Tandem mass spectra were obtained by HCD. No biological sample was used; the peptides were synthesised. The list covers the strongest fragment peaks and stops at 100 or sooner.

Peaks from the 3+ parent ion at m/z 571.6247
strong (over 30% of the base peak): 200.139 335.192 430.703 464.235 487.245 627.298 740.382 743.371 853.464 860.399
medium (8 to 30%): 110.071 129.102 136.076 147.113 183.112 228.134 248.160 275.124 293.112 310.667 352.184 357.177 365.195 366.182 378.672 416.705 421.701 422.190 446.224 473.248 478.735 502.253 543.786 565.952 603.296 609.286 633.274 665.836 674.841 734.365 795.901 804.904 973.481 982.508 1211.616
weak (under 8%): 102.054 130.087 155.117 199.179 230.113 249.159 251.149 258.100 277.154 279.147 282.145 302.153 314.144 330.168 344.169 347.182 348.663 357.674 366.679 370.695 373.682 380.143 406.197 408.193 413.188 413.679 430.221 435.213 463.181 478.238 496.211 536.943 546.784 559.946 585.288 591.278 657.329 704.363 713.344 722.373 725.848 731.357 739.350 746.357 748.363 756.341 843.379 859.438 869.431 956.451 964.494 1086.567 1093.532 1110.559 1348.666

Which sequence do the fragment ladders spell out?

Precursor (3+) at m/z 571.6247: neutral mass 1711.852 Da.

y ladder (C-terminus first), start = water + proton (19.018):
y1 147.113: +128.095 = K
y2 248.160: +101.047 = T
y3 335.192: +87.032 = S
y4 464.235: +129.043 = E
y5 627.298: +163.063 = Y
y6 740.382: +113.084 = L/I
y7 853.464: +113.082 = L/I
y8 982.508: +129.044 = E
y9 1110.559: +128.051 = Q
y10 1211.616: +101.057 = T
y11 1348.666: +137.050 = H
Between the last y ion and the whole peptide (MH+): 364.19 = residues left unassigned

Take a proton (1.007) as the start and read the b series from the N-terminus:
b2 228.134: +227.127 = maybe A + R, or L/I + N, or Q + V; order not shown
b3 365.195: +137.061 = H
b4 502.253: +137.058 = H
b5 603.296: +101.043 = T
b6 731.357: +128.061 = Q
b7 860.399: +129.042 = E
b8 973.481: +113.082 = L/I
b9 1086.567: +113.086 = L/I

These steps get as far as <227.127>HHTQELLYESTK, leaving the gaps open. L = Leu or Ile.

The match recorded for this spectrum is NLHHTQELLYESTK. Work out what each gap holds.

NL accounts for the 227.127 gap (calc. 227.127).
Its calculated mass is 1711.853 Da, and the precursor gives 1711.852.

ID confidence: 99%
Ion assignments:
mz,ion
147.113,y1+
248.160,y2+
335.192,y3+
464.235,y4+
627.298,y5+
740.382,y6+
370.695,y6++
853.464,y7+
982.508,y8+
1110.559,y9+
1211.616,y10+
1348.666,y11+
674.841,y11++
743.371,y12++
228.134,b2+
365.195,b3+
502.253,b4+
603.296,b5+
302.153,b5++
731.357,b6+
366.182,b6++
860.399,b7+
430.703,b7++
973.481,b8+
487.245,b8++
1086.567,b9+
543.786,b9++
129.102,y1-H2O+
130.087,y1-NH3+
446.224,y4-H2O+
609.286,y5-H2O+
722.373,y6-H2O+
964.494,y8-H2O+
1093.532,y9-NH3+
546.784,y9-H2O++
665.836,y11-H2O++
734.365,y12-H2O++
347.182,b3-H2O+
585.288,b5-H2O+
713.344,b6-H2O+
357.177,b6-H2O++
843.379,b7-NH3+
421.701,b7-H2O++
422.190,b7-NH3++
956.451,b8-NH3+
478.238,b8-H2O++
478.735,b8-NH3++
200.139,a2+
565.952,precursor-NH3+++
230.113,int(TQ)
249.159,int(LY-CO)
251.149,int(LH)
275.124,int(HH)
277.154,int(LY)
293.112,int(YE)
380.143,int(YES)
406.197,int(LYE)
496.211,int(HTQE)
102.054,imm E
110.071,imm H
136.076,imm Y